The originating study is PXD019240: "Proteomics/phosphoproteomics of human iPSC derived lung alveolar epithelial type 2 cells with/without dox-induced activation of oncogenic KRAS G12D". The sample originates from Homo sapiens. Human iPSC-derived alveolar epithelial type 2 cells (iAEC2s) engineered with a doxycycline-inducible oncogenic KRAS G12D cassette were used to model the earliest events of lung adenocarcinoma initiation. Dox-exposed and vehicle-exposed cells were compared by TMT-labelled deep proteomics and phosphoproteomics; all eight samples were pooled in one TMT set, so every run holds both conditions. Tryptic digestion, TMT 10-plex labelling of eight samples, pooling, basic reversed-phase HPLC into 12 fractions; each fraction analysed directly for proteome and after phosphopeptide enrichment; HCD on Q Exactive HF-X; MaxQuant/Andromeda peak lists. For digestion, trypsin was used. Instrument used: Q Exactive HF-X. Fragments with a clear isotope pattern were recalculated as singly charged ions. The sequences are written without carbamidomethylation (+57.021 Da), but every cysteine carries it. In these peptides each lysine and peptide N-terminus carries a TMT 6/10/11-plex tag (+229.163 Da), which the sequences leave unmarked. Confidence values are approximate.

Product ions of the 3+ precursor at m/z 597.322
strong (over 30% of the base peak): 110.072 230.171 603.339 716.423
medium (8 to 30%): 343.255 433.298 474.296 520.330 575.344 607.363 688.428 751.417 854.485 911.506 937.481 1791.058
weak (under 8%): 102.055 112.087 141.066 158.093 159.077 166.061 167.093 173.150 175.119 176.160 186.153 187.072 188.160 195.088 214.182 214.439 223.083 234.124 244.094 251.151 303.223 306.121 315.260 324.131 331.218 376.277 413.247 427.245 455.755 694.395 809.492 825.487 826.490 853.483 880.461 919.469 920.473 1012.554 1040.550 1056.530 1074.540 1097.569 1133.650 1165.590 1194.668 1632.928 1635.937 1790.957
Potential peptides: {"LMELHGEGSSSGK": "99%"}
Monoisotopic mass: 1788.9446 Da
Matched intensity: 81%
Backbone bonds with an ion: 12 of 12
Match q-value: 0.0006
Observed mass: 1788.944 Da
Fragment assignments:
- 110.072: H immonium
- 603.339: b3+
- 716.423: b4+
- 230.171: cleaved tag
- 937.481: y8+
- 751.417: y6+
- 520.330: y3+
- 607.363: y4+
- 433.298: y2+
- 575.344: a3+
- 343.255: b1+
- 474.296: b2+
- 688.428: a4+
- 427.245: b5++
- 376.277: y1+
- 694.395: y5+
- 195.088: internal HG
- 880.461: y7+
- 455.755: b6++
- 1074.540: y9+
- 315.260: a1+
- 187.072: internal GE
- 251.151: internal LH
- 102.055: E immonium
- 853.483: b5+
- 324.131: internal HGE
- 306.121: internal HGE-H2O
- 1056.530: y9-H2O+
- 167.093: internal HG-CO
- 244.094: internal GEG
- 1165.590: b9-H2O+
- 825.487: a5+
- 159.077: internal GE-CO
- 920.473: y8-H2O+ M+1
- 919.469: y8-H2O+